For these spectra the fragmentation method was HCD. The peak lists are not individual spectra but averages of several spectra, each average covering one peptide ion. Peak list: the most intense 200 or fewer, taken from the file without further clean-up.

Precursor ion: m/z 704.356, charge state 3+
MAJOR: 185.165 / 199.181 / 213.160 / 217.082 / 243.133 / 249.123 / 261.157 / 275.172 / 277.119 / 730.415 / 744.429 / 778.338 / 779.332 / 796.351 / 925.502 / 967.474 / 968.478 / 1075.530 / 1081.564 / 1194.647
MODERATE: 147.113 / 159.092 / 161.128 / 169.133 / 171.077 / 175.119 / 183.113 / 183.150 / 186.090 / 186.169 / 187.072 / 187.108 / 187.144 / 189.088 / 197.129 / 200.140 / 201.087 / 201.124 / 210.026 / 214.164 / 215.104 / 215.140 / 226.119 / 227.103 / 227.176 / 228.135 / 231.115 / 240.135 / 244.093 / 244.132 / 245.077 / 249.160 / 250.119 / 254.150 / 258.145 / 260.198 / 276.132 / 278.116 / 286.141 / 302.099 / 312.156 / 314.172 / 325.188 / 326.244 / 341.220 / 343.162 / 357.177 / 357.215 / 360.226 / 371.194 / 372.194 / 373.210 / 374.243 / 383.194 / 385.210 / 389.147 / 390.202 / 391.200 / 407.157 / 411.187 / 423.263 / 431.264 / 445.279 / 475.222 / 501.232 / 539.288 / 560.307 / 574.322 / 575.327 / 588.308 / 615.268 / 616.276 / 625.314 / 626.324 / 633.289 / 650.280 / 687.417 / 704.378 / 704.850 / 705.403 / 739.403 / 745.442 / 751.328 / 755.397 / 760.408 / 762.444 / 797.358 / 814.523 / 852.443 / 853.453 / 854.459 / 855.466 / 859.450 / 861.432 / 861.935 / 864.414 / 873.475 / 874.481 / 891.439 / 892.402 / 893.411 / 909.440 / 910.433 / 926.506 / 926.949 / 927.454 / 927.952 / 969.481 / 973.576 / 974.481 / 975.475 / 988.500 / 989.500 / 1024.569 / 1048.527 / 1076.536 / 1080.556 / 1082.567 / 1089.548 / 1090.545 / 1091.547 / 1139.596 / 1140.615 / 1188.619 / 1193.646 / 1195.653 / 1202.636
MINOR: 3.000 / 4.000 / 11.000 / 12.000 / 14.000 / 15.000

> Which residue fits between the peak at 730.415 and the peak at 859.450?
The residue mass of glutamate (E) is 129.043, which matches the gap of 129.035.

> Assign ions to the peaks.
147.113,y1
261.157,y2
360.226,y3
431.264,y4
560.307,y5
730.415,y7
859.450,y8
974.481,y9
1075.530,y10
1202.636,y11
861.432,y15++
277.119,b2
390.202,b3
633.289,b5
796.351,b6
909.440,b7
244.132,y2-NH3
852.443,y15-H2O++
372.194,b3-H2O
501.232,b4-H2O
615.268,b5-H2O
778.338,b6-H2O
779.332,b6-NH3
891.439,b7-H2O
892.402,b7-NH3
249.123,a2
302.099,int(DEG)
314.172,int(LEA)
357.177,int(LEN)
371.194,int(GLEA)
389.147,int(ENY-H2O)
391.200,int(NYL)
407.157,int(ENY)
797.358,b6 13C
861.935,y15++ 13C
893.411,b7-NH3 13C
910.433,b7 13C
975.475,y9 13C
1076.536,y10 13C

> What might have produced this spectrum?
- EFLENYLL(+14.02)TDEGLEAVNK: very strong, 99%

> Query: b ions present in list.
b2, b3, b5, b6 and b7.

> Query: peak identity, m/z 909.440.
m/z 909.440: b7, the first 7 residues (EFLENYL), charge 1+.

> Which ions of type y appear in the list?
y1, y2, y3, y4, y5, y7, y8, y9, y10, y11 and y15.

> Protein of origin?
Maltose/maltodextrin-binding periplasmic protein (malE, P0AEX9), residues 304 to 321.